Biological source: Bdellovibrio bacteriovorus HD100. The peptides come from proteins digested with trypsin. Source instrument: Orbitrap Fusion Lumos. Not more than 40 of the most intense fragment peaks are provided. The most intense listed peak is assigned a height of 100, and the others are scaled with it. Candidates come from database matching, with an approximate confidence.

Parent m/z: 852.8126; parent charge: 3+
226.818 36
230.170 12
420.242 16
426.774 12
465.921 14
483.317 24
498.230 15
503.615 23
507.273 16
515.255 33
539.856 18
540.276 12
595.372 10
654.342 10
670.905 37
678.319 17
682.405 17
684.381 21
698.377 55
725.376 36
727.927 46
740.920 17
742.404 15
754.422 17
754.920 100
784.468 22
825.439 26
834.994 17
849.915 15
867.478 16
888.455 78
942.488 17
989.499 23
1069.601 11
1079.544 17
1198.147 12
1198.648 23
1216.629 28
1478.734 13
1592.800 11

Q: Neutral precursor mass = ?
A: First m/z − 1.00728, then × 3: 2555.416 Da.

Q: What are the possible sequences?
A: [+304.2071]-DK[+304.2071]ILFDNLTPLYPNER
Confidence: 0.99

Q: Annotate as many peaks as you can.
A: 888.455 -> y7; 727.927 -> b7^2; 670.905 -> b6^2; 515.255 -> y4; 1216.629 -> y10; 483.317 -> b3^2; 989.499 -> y8; 784.468 -> b8^2; 539.856 -> b4^2; 834.994 -> b9^2; 678.319 -> y5; 420.242 -> b1; 498.230 -> y4-NH3; 1478.734 -> y12; 426.774 -> b2^2

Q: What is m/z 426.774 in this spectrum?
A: The peak at m/z 426.774 belongs to b2^2, i.e. the first 2 residues (DK), charge 2+.

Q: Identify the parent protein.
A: Transcription termination factor Rho (rho, Q6MRL2), residues 293 to 308.

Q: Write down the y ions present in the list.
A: y4, y5, y7, y8, y10 and y12.

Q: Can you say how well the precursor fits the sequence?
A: Calculation gives m/z 852.8154, hence an error of -3.3 ppm.